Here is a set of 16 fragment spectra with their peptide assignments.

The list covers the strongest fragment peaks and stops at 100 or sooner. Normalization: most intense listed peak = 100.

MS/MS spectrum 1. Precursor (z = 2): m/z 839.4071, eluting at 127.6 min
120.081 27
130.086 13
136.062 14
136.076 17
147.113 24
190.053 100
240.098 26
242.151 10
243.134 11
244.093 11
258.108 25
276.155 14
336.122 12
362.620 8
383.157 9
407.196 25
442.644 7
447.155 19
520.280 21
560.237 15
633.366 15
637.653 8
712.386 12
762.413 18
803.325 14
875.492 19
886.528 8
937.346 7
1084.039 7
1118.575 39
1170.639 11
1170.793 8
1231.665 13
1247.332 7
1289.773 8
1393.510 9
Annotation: y1 +K = 147.113, y2 +E = 276.155, y3 +M = 407.196, y4 +L = 520.280, y5 +L = 633.366, y6 +E = 762.413, y7 +L = 875.492, y9 +NE = 1118.575, y10 +L = 1231.665, b1 +[Acetyl]-M[Oxidation] = 190.053, b3 +EQ = 447.155, b4 +L = 560.237, b6 +NE = 803.325, y1-NH3 = 130.086, b3-CH4SO = 383.157, internal EQ-H2O = 240.098, internal QL = 242.151, internal EL = 243.134, internal NE = 244.093, internal EQ = 258.108
Putative peptide: [Acetyl]-M[Oxidation]EQLNELELLMEK
Match confidence: very high
Other possibilities: none
PTMs: acetylation on the N-terminus and oxidation on M1
Backbone bonds with an ion: 10 of 12
Protein: DNA replication ATP-dependent helicase/nuclease DNA2 (DNA2, P51530)

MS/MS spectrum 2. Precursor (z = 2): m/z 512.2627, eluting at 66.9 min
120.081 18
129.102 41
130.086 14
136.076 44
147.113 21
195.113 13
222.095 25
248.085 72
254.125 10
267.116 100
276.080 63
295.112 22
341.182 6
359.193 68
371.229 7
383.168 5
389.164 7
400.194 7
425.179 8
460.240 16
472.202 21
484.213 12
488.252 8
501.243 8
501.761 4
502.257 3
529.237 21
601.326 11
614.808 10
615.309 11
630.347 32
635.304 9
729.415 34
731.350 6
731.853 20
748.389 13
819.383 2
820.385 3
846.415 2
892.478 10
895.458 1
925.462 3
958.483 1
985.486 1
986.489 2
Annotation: y1 +K = 147.113, y3 +PD = 359.193, y4 +T = 460.240, y6 +GL = 630.347, y7 +V = 729.415, y8 +Y = 892.478, b2 +MY = 295.112, y1-H2O = 129.102, y1-NH3 = 130.086, y3-H2O = 341.182, a2 = 267.116, internal VGLT = 371.229, immonium Y = 136.076
Putative peptide: MYVGLTPDK
Match confidence: very high
Other possibilities: none
PTMs: none
Backbone bonds with an ion: 6 of 8
Protein: DNA topoisomerase 3-alpha (TOP3A, Q13472)

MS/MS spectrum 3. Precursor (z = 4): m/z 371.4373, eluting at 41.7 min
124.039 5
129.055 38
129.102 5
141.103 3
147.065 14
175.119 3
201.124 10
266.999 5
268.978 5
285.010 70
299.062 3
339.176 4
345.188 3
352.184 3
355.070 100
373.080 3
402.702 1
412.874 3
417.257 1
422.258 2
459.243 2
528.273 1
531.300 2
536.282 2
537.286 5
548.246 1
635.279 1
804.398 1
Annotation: y1 +R = 175.119, y3 +KN = 417.257, y4 +N = 531.300, y6²⁺ +SA = 345.188, y7 +D = 804.398, y7²⁺ = 402.702, y8²⁺ +I = 459.243, y9³⁺ +H = 352.184, b5-H2O = 548.246, a2 = 201.124
Putative peptide: DLEAHIDSANKNR
Match confidence: high
Other possibilities: none
PTMs: none
Backbone bonds with an ion: 7 of 12
Protein: Myosin-9 (MYH9, P35579)

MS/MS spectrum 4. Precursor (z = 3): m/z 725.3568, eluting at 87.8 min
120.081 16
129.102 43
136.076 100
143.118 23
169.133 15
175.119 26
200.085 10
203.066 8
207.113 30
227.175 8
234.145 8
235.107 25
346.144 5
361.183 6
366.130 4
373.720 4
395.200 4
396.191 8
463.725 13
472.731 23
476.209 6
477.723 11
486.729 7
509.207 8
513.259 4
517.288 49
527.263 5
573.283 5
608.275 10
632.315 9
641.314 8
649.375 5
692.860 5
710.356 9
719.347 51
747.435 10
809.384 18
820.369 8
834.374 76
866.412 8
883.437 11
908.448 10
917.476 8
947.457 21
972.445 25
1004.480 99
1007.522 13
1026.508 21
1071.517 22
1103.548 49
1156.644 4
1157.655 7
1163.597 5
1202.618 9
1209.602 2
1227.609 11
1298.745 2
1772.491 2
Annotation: y1 +R = 175.119, y4 +GWV = 517.288, y5 +D = 632.315, y6 +S = 719.347, y7 +D = 834.374, y8 +I = 947.457, y9 +G = 1004.480, y10 +V = 1103.548, y11 +V = 1202.618, b2 +YA = 235.107, b7 = 809.384, b8 +Y = 972.445, b8²⁺ = 486.729, b9 +V = 1071.517, b11 +VG = 1227.609, b7-H2O²⁺ = 396.191, b8-CH4SO = 908.448, b8-H2O²⁺ = 477.723, b9-CH4SO = 1007.522, b11-H2O = 1209.602, a2 = 207.113, internal DS = 203.066, internal PM[Oxidation]T = 346.144, internal PM[Oxidation]TY = 509.207, internal PM[Oxidation]TYV = 608.275, immonium Y = 136.076
Putative peptide: YATKPM[Oxidation]TYVVGIDSDGWVR
Match confidence: very high
Other possibilities: none
PTMs: oxidation on M6
Backbone bonds with an ion: 11 of 18
Protein: DNA repair protein complementing XP-C cells (XPC, Q01831)

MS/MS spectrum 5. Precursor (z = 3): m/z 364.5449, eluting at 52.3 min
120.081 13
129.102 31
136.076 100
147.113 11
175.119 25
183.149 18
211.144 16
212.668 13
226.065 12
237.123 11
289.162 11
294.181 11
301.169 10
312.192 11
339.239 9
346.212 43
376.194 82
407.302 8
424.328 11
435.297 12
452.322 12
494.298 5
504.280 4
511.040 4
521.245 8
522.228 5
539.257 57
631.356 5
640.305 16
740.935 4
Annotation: y1 +R = 175.119, y2 +N = 289.162, y3 +S = 376.194, y4 +Y = 539.257, y5 +T = 640.305, b3 +KLP = 339.239, b4 +I = 452.322, y4-H2O = 521.245, y4-NH3 = 522.228, b4-NH3 = 435.297, a4 = 424.328, internal LP-CO = 183.149, internal LP = 211.144, internal PIT-H2O = 294.181, internal PIT = 312.192, immonium Y = 136.076
Putative peptide: KLPITYSNR
Match confidence: very high
Other possibilities: none
PTMs: none
Backbone bonds with an ion: 6 of 8
Protein: F-box DNA helicase 1 (FBH1, Q8NFZ0)

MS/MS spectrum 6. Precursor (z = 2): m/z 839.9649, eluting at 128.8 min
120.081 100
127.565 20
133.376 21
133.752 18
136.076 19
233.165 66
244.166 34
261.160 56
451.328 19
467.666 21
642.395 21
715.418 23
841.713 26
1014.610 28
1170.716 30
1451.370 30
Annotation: y2 +PK = 244.166, y6 = 715.418, y9 +TVV = 1014.610, b2 +LF = 261.160, a2 = 233.165, immonium F = 120.081
Putative peptide: LFFEGATVVILNMPK
Match confidence: high
Other possibilities: none
PTMs: none
Backbone bonds with an ion: 4 of 14
Protein: Protein AAR2 homolog (AAR2, Q9Y312)

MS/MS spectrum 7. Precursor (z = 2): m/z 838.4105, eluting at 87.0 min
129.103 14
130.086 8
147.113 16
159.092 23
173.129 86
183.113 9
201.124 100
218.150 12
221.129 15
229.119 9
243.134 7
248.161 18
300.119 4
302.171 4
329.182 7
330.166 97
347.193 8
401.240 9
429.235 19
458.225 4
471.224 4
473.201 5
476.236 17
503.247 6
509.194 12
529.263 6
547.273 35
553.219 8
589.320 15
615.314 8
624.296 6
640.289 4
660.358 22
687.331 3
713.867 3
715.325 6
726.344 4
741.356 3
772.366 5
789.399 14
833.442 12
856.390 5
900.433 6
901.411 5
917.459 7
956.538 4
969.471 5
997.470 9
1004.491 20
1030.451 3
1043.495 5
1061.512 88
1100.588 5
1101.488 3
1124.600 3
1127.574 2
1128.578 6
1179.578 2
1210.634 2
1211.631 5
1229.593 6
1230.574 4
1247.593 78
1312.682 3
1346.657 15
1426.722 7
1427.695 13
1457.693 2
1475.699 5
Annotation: y1 +K = 147.113, y2 +A = 218.150, y3 +E = 347.193, y4 +E = 476.236, y5 +L = 589.320, y6 +A = 660.358, y7 +E = 789.399, y8 +Q = 917.459, y9 +S = 1004.491, y10 +G = 1061.512, y11 +W = 1247.593, y11²⁺ = 624.296, y12 +V = 1346.657, y13 +E = 1475.699, b2 +SL = 201.124, b3 +E = 330.166, b4 +V = 429.235, b5 +W = 615.314, y1-H2O = 129.103, y1-NH3 = 130.086, y3-H2O = 329.182, y4-H2O = 458.225, y7-NH3 = 772.366, y8-NH3 = 900.433, y10-H2O = 1043.495, y11-NH3 = 1230.574, y13-H2O = 1457.693, b2-H2O = 183.113, b7-H2O = 741.356, a2 = 173.129, a3 = 302.171, a4 = 401.240, internal EV = 229.119, internal LE = 243.134, immonium W = 159.092
Putative peptide: SLEVWGSQEALEEAK
Match confidence: very high
Other possibilities: none
PTMs: none
Backbone bonds with an ion: 13 of 14
Protein: DNA repair protein complementing XP-A cells (XPA, P23025)

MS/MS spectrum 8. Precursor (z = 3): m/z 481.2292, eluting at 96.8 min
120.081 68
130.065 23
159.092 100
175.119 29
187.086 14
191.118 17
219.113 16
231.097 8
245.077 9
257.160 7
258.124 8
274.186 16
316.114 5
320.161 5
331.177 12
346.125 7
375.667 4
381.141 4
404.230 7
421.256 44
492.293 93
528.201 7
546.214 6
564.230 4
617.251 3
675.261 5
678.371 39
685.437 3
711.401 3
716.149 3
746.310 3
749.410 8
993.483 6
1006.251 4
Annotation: y1 +R = 175.119, y2 +V = 274.186, y3 +F = 421.256, y4 +A = 492.293, y5 +W = 678.371, y6 +A = 749.410, y8 +DE = 993.483, b2 +FA = 219.113, b3 +T = 320.161, b5 +ED = 564.230, y2-NH3 = 257.160, y3-NH3 = 404.230, y5-NH3²⁺ = 331.177, b5-H2O = 546.214, b6-H2O = 675.261, a2 = 191.118, internal TE = 231.097, internal ED = 245.077, internal AW = 258.124, internal DEA = 316.114, internal TED = 346.125, immonium F = 120.081, immonium W = 159.092
Putative peptide: FATEDEAWAFVR
Match confidence: very high
Other possibilities: none
PTMs: none
Backbone bonds with an ion: 10 of 11
Protein: Ribonuclease H1 (RNASEH1, O60930)

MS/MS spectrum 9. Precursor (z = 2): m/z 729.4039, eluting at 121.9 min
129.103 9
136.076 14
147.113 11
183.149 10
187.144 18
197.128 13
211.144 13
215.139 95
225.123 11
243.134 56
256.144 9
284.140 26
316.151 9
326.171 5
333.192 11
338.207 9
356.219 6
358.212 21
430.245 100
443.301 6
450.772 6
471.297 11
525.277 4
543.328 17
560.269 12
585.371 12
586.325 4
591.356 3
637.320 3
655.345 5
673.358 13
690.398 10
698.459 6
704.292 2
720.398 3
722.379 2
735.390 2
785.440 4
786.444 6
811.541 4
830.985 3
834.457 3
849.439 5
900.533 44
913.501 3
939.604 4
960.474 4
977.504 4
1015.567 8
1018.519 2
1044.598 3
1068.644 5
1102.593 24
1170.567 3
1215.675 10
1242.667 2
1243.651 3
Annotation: y1 +K = 147.113, y2 +W = 333.192, y3 +P = 430.245, y4 +I = 543.328, y5 +F = 690.398, y7 +PL = 900.533, y7²⁺ = 450.772, y8 +D = 1015.567, y9 +S = 1102.593, y10 +I = 1215.675, b2 +EI = 243.134, b3 +I = 356.219, y1-H2O = 129.103, b2-H2O = 225.123, b3-H2O = 338.207, b6-H2O = 637.320, a2 = 215.139, precursor-H2O²⁺ = 720.398, internal PL-CO = 183.149, internal PL = 211.144, internal PW-CO = 256.144, internal PW = 284.140, internal ISD = 316.151, internal DPL = 326.171, internal PLF = 358.212, internal PLFI = 471.297
Putative peptide: EIISDPLFIPWK
Match confidence: very high
Other possibilities: none
PTMs: none
Backbone bonds with an ion: 9 of 11
Protein: F-box DNA helicase 1 (FBH1, Q8NFZ0)

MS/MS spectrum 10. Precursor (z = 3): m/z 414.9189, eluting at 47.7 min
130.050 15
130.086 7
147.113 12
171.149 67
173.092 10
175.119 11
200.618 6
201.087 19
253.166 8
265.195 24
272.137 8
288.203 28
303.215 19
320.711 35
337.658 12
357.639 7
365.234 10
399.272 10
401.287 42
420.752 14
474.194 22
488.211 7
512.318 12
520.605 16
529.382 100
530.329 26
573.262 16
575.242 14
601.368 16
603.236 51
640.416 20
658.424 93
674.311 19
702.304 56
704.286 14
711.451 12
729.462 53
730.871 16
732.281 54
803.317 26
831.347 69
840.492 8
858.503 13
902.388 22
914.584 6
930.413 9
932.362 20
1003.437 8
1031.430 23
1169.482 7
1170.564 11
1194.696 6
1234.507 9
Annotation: y1 +R = 175.119, y7 = 840.492, y7²⁺ = 420.752, b5 = 658.424, b6 +A = 729.462, b6²⁺ = 365.234, b7 +E = 858.503, b5-H2O = 640.416, b5-H2O²⁺ = 320.711, b6-H2O = 711.451
Putative peptide: RFVRVAELPR
Match confidence: high
Other possibilities: none
PTMs: none
Backbone bonds with an ion: 5 of 9
Protein: Apolipoprotein L4 (APOL4, Q9BPW4)

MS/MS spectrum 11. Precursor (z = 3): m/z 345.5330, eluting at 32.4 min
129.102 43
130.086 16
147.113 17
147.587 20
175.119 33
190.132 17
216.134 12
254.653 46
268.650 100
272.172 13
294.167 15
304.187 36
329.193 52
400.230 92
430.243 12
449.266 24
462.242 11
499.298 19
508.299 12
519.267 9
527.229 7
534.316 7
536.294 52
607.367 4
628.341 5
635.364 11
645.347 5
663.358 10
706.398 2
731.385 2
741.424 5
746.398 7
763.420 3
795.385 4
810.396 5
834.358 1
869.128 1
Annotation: y1 +R = 175.119, y2 +P = 272.172, y3 +G = 329.193, y4 +A = 400.230, y5 +V = 499.298, y6 +E = 628.341, y7 +L = 741.424, y8²⁺ +R = 449.266, b2 +HR = 294.167, b2²⁺ = 147.587, b4 +LE = 536.294, b4²⁺ = 268.650, b5 +V = 635.364, b6 +A = 706.398, b7 +G = 763.420, b4-NH3 = 519.267, b7-NH3 = 746.398, a4 = 508.299, a5 = 607.367
Putative peptide: HRLEVAGPR
Match confidence: very high
Other possibilities: none
PTMs: none
Backbone bonds with an ion: 8 of 8
Protein: DNA-directed DNA/RNA polymerase mu (POLM, Q9NP87)

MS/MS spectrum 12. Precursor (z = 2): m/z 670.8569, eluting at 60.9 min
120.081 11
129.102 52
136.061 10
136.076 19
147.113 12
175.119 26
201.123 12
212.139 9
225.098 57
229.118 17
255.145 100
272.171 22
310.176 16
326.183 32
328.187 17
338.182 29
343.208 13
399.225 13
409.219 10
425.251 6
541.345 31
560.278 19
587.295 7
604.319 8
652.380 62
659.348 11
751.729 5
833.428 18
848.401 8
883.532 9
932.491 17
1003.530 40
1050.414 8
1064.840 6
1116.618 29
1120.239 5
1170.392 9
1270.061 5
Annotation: y1 +R = 175.119, y5 = 604.319, y7 +TQ = 833.428, y8 +V = 932.491, y9 +A = 1003.530, y10 +L = 1116.618, b2 +SH = 225.098, b3 +L = 338.182, b4 +A = 409.219, y5-NH3 = 587.295, immonium F = 120.081
Putative peptide: SHLAVTQPFGQR
Match confidence: very high
Other possibilities: none
PTMs: none
Backbone bonds with an ion: 6 of 11
Protein: F-box DNA helicase 1 (FBH1, Q8NFZ0)

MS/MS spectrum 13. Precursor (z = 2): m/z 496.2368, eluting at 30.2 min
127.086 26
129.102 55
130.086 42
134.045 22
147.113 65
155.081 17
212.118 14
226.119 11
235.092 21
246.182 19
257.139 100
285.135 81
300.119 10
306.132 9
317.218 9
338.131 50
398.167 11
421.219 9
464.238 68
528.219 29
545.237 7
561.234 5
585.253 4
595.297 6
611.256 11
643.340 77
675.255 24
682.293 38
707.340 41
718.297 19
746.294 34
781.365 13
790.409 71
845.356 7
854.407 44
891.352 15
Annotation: y1 +K = 147.113, y2 +V = 246.182, y3 +A = 317.218, y7 = 707.340, y8 +F = 854.407, b2 +HF = 285.135, b5 +GGE = 528.219, b6 +M[Oxidation] = 675.255, b6²⁺ = 338.131, b7 +A = 746.294, b8 +V = 845.356, y1-H2O = 129.102, y1-NH3 = 130.086, y7-CH4SO = 643.340, y8-CH4SO = 790.409, b6-CH4SO = 611.256, b7-CH4SO = 682.293, b8-CH4SO = 781.365, a2 = 257.139, a7 = 718.297, precursor-CH4SO²⁺ = 464.238
Putative peptide: HFGGEM[Oxidation]AVK
Match confidence: very high
Other possibilities: none
PTMs: oxidation on M6
Backbone bonds with an ion: 6 of 8
Protein: TATA-binding protein-associated factor 172 (BTAF1, O14981)

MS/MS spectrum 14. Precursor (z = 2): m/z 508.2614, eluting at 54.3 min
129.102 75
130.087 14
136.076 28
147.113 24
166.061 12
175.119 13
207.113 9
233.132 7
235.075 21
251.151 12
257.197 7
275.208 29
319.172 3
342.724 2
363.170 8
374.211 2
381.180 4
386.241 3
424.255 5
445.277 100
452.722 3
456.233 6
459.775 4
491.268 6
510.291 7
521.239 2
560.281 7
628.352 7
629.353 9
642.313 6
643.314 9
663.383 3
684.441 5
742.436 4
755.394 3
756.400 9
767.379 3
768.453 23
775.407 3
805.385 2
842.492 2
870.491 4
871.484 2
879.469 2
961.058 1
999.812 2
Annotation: y1 +R = 175.119, y3 +GS = 319.172, y4 +H = 456.233, y5 +W = 642.313, y6 +L = 755.394, b3 +M[Oxidation]LL = 374.211, a2 = 233.132
Putative peptide: M[Oxidation]LLWHGSR
Match confidence: high
Other possibilities: none
PTMs: oxidation on M1
Backbone bonds with an ion: 5 of 7
Protein: Poly [ADP-ribose] polymerase 2 (PARP2, Q9UGN5)

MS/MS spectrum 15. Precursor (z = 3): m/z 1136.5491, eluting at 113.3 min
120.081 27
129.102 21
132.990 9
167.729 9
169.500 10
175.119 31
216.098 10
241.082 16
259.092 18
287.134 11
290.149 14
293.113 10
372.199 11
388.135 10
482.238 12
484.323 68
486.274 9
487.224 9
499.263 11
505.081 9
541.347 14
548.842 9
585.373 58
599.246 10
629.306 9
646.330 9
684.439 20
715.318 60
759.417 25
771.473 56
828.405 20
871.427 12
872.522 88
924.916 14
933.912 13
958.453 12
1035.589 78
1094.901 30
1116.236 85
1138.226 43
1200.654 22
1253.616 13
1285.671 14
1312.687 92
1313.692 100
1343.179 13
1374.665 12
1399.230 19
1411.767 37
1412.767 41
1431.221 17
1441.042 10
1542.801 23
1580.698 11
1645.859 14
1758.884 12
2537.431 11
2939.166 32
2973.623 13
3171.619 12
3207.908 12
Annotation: y1 +R = 175.119, y4 +PVL = 484.323, y5 +T = 585.373, y6 +V = 684.439, y7 +S = 771.473, y8 +T = 872.522, y9 +Y = 1035.589, y11 +NY = 1312.687, y12 +V = 1411.767, y13 +M = 1542.801, b5 = 499.263, b6 +F = 646.330, b7 +I = 759.417, b5-NH3 = 482.238, b6-NH3 = 629.306, b8-NH3 = 871.427, b17-NH3²⁺ = 924.916, internal NT = 216.098, internal EE-H2O = 241.082, internal EE = 259.092, internal ANT = 287.134, immonium F = 120.081, y11+i = 1313.692, y12+i = 1412.767
Putative peptide: GKNQAFIEM[Oxidation]NTEEAANTMVNYYTSVTPVLR
Match confidence: high
Other possibilities: none
PTMs: oxidation on M9
Backbone bonds with an ion: 13 of 29
Protein: Polypyrimidine tract-binding protein 1 (PTBP1, P26599)

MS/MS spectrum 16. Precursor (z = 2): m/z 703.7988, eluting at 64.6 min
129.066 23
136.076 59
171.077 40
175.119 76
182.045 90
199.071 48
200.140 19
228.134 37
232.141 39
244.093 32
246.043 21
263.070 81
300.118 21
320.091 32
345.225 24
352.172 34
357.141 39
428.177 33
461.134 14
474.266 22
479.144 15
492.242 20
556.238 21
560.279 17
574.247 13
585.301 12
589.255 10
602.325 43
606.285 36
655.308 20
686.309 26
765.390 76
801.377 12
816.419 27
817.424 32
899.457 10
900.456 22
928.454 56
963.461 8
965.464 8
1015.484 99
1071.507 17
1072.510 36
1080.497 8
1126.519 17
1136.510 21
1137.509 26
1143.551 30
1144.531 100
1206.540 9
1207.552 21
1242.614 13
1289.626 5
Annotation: y1 +R = 175.119, y2 +G = 232.141, y3 +I = 345.225, y4 +E = 474.266, y5 +Q = 602.325, y6 +Y = 765.390, y7 +Y = 928.454, y8 +S = 1015.484, y9 +E = 1144.531, b2 +DM[Oxidation] = 263.070, b4 +ES = 479.144, y5-NH3 = 585.301, y9-H2O = 1126.519, b2-CH4SO = 199.071, b4-H2O = 461.134, immonium Y = 136.076
Putative peptide: DM[Oxidation]ESYYQEIGR
Match confidence: very high
Other possibilities: none
PTMs: oxidation on M2
Backbone bonds with an ion: 9 of 10
Protein: Bifunctional 3'-5' exonuclease/ATP-dependent helicase WRN (WRN, Q14191)

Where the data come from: The sample was prepared from Homo sapiens. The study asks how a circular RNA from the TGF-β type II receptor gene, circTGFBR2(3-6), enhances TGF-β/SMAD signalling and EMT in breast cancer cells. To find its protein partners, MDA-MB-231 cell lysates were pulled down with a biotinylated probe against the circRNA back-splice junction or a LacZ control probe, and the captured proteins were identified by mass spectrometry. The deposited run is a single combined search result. Experimental condition: strain: MDA-MB-231; material: cell lysate; extract: RNA pull-down with biotinylated antisense probe, on-bead tryptic digest. Digest: trypsin. MS2 spectra: HCD, acquired on Orbitrap Exploris 480.